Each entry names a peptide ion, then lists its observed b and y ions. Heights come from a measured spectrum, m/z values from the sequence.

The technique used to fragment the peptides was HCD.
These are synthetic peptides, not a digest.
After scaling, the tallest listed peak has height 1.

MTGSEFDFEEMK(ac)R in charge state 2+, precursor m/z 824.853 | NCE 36
175.119 ... 0.340 y1+; 233.095 ... 0.230 b2+; 345.224 ... 0.140 y2+; 476.265 ... 0.300 y3+;
506.192 ... 0.030 b5+; 605.308 ... 0.420 y4+; 734.350 ... 0.290 y5+; 881.419 ... 1.000 y6+;
996.445 ... 0.760 y7+; 1143.514 ... 0.760 y8+; 1272.557 ... 0.220 y9+; 1359.589 ... 0.110 y10+;
1416.610 ... 0.320 y11+

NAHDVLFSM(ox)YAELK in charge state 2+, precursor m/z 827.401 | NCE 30
147.113 ... 0.300 y1+; 186.087 ... 0.030 b2+; 260.197 ... 0.530 y2+; 323.146 ... 0.550 b3+;
389.239 ... 0.160 y3+; 438.173 ... 0.840 b4+; 460.277 ... 0.170 y4+; 516.234 ... 0.020 b9++;
537.242 ... 0.750 b5+; 597.766 ... 0.030 b10++; 623.340 ... 0.160 y5+; 633.285 ... 0.140 b11++;
650.326 ... 0.460 b6+; 734.861 ... 1.000 y12++; 770.375 ... 0.220 y6+; 797.394 ... 0.220 b7+;
857.407 ... 0.250 y7+; 884.426 ... 0.090 b8+; 1004.476 ... 0.470 y8+; 1031.462 ... 0.120 b9+;
1117.560 ... 0.490 y9+; 1194.525 ... 0.030 b10+; 1216.628 ... 0.230 y10+; 1265.562 ... 0.030 b11+;
1331.655 ... 0.400 y11+; 1394.604 ... 0.080 b12+

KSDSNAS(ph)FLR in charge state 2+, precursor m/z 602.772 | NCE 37
175.119 ... 1.000 y1+; 216.134 ... 0.214 b2+; 288.203 ... 0.191 y2+; 331.161 ... 0.238 b3+;
418.193 ... 0.048 b4+; 435.271 ... 0.286 y3+; 874.382 ... 0.238 y7+

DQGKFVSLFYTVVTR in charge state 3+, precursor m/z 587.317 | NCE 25
175.119 ... 0.050 y1+; 237.655 ... 0.020 y4++; 244.093 ... 0.100 b2+; 276.167 ... 0.080 y2+;
288.179 ... 0.060 y5++; 369.711 ... 0.160 y6++; 375.235 ... 0.440 y3+; 381.693 ... 0.030 b7++;
438.235 ... 0.090 b8++; 443.245 ... 0.040 y7++; 474.303 ... 0.480 y4+; 499.787 ... 0.010 y8++;
511.769 ... 0.080 b9++; 543.303 ... 0.010 y9++; 575.351 ... 1.000 y5+; 576.278 ... 0.030 b5+;
593.301 ... 0.030 b10++; 643.824 ... 0.070 b11++; 675.346 ... 0.100 b6+; 738.414 ... 0.770 y6+;
758.930 ... 0.090 y13++; 762.378 ... 0.180 b7+; 793.417 ... 0.010 b14++; 875.462 ... 0.450 b8+;
885.483 ... 0.250 y7+; 998.567 ... 0.020 y8+; 1022.531 ... 0.260 b9+; 1085.599 ... 0.030 y9+;
1185.594 ... 0.030 b10+

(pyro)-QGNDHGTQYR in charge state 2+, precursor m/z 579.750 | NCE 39
169.061 ... 0.030 b2+; 175.119 ... 0.450 y1+; 283.104 ... 0.100 b3+; 338.182 ... 0.090 y2+;
381.188 ... 0.360 y6++; 398.131 ... 0.020 b4+; 438.702 ... 0.050 y7++; 466.241 ... 0.090 y3+;
535.190 ... 0.150 b5+; 567.289 ... 0.190 y4+; 592.211 ... 0.050 b6+; 624.310 ... 1.000 y5+;
693.259 ... 0.040 b7+; 761.369 ... 0.170 y6+; 821.317 ... 0.030 b8+; 876.396 ... 0.020 y7+;
984.381 ... 0.020 b9+

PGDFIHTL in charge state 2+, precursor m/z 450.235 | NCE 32
132.102 ... 1.000 y1+; 155.081 ... 0.156 b2+; 233.150 ... 0.195 y2+; 270.108 ... 0.338 b3+;
334.164 ... 0.221 b6++; 370.208 ... 0.325 y3+; 384.687 ... 0.130 b7++; 417.177 ... 0.299 b4+;
530.261 ... 0.221 b5+; 667.320 ... 0.065 b6+; 768.367 ... 0.766 b7+; 802.409 ... 0.208 y7+

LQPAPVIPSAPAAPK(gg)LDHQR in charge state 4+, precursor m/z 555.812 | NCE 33
175.119 ... 0.060 y1+; 242.150 ... 0.300 b2+; 303.178 ... 0.050 y2+; 339.203 ... 0.020 b3+;
410.240 ... 0.140 b4+; 416.227 ... 0.120 y10+++; 440.236 ... 0.230 y3+; 455.746 ... 0.010 y6++;
501.267 ... 0.240 y13+++; 504.273 ... 0.590 y7++; 507.293 ... 0.070 b5+; 539.791 ... 0.270 y8++;
555.263 ... 0.090 y4+; 575.310 ... 0.080 y9++; 604.336 ... 0.020 y16+++; 606.361 ... 0.370 b6+;
623.836 ... 1.000 y10++; 659.355 ... 0.250 y11++; 660.366 ... 0.070 y18+++; 668.347 ... 0.100 y5+;
702.871 ... 0.190 y12++; 719.445 ... 0.120 b7+; 751.397 ... 0.700 y13++; 807.939 ... 0.050 y14++;
910.485 ... 0.040 y6+; 1007.538 ... 0.530 y7+; 1078.575 ... 0.130 y8+; 1149.612 ... 0.060 y9+;
1246.665 ... 0.130 y10+; 1317.702 ... 0.010 y11+; 1404.734 ... 0.020 y12+; 1501.787 ... 0.020 y13+

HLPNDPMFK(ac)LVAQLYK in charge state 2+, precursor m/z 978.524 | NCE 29
147.113 ... 0.020 y1+; 251.150 ... 1.000 b2+; 310.176 ... 0.090 y2+; 561.774 ... 0.100 b9++;
577.273 ... 0.200 b5+; 618.316 ... 0.090 b10++; 622.356 ... 0.080 y5+; 667.850 ... 0.110 b11++;
703.368 ... 0.080 b12++; 721.424 ... 0.030 y6+; 834.508 ... 0.080 y7+; 853.453 ... 0.290 y14++;
909.995 ... 0.150 y15++; 1004.614 ... 0.040 y8+; 1151.682 ... 0.030 y9+; 1235.624 ... 0.030 b10+;
1334.693 ... 0.040 b11+; 1379.776 ... 0.350 y11+; 1405.730 ... 0.050 b12+; 1705.898 ... 0.390 y14+

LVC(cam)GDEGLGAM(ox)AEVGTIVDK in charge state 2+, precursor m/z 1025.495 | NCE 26
147.113 ... 0.070 y1+; 213.160 ... 0.080 b2+; 262.140 ... 0.240 y2+; 361.208 ... 0.280 y3+;
373.190 ... 0.230 b3+; 474.292 ... 0.120 y4+; 545.239 ... 0.090 b5+; 575.340 ... 0.070 y5+;
632.361 ... 0.440 y6+; 674.281 ... 0.090 b6+; 731.303 ... 0.100 b7+; 731.430 ... 0.210 y7+;
844.387 ... 0.170 b8+; 860.472 ... 0.130 y8+; 919.419 ... 0.670 y18++; 931.509 ... 0.210 y9+;
1078.545 ... 0.250 y10+; 1119.481 ... 0.070 b11+; 1149.582 ... 0.130 y11+; 1206.604 ... 1.000 y12+;
1319.688 ... 0.090 y13+; 1376.709 ... 0.520 y14+; 1418.629 ... 0.120 b14+; 1505.752 ... 0.170 y15+;
1620.779 ... 0.080 y16+; 1677.800 ... 0.230 y17+; 1837.831 ... 0.090 y18+

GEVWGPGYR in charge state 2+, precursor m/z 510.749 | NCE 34
175.119 ... 0.150 y1+; 187.071 ... 0.440 b2+; 246.632 ... 0.050 y4++; 286.140 ... 0.090 b3+;
338.182 ... 0.020 y2+; 368.182 ... 0.020 y6++; 472.219 ... 0.060 b4+; 492.257 ... 0.370 y4+;
529.241 ... 0.030 b5+; 549.278 ... 1.000 y5+; 735.357 ... 0.800 y6+; 834.426 ... 0.120 y7+

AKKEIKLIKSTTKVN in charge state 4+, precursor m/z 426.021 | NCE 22
351.578 ... 0.167 b9+++; 415.603 ... 1.000 y11+++; 457.277 ... 0.333 b4+; 501.315 ... 0.667 y13+++;
502.311 ... 0.333 y9++; 526.863 ... 0.333 b9++